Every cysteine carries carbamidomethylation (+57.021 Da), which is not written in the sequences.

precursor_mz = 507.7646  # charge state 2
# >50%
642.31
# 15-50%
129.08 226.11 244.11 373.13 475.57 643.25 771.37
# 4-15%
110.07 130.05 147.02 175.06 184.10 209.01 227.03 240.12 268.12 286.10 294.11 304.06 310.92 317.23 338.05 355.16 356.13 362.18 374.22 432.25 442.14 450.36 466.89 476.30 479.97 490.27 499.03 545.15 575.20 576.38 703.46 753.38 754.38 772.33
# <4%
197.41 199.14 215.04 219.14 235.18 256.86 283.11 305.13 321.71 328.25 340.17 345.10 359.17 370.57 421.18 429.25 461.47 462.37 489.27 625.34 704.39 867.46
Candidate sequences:
1) DKEPLQER, probability 0.99
Elemental formula: C42H71N13O16 | Theoretical neutral mass: 1013.5142 Da | Precursor error: +0.5 ppm | Matched intensity: 54% | Cleavages seen: 5 of 7 | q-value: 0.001 | From protein: Myopalladin (MYPN, Q86TC9) | Protein positions: 1062-1069 | Protein's organism: Homo sapiens | Measured neutral mass: 1013.515 Da | Residues whose order the peaks leave open: D1-K2, P4-L5
Annotated peaks:
* 175.06 = y1
* 226.11 = b2-H2O
* 244.11 = b2
* 286.10 = y2-H2O
* 304.06 = y2
* 345.10 = a3
* 355.16 = b3-H2O
* 373.13 = b3
* 374.22 = b3 iso1
* 432.25 = y3
* 499.03 = prec-H2O++
* 625.34 = y5-NH3
* 642.31 = y5
* 643.25 = y5 iso1
* 753.38 = y6-H2O
* 771.37 = y6
* 772.33 = y6 iso1

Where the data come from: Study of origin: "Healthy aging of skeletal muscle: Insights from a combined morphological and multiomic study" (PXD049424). Origin (species): Homo sapiens. Sample conditions: material: skeletal muscle biopsy; clinical group: healthy (no neuromuscular disorder); extract: whole tissue protein lysate, tryptic digest. Proteolytic enzyme: trypsin. For these measurements the instrument was Orbitrap Fusion Lumos and fragmentation was done by HCD. MS2 resolution: low (0.5 m/z tolerance).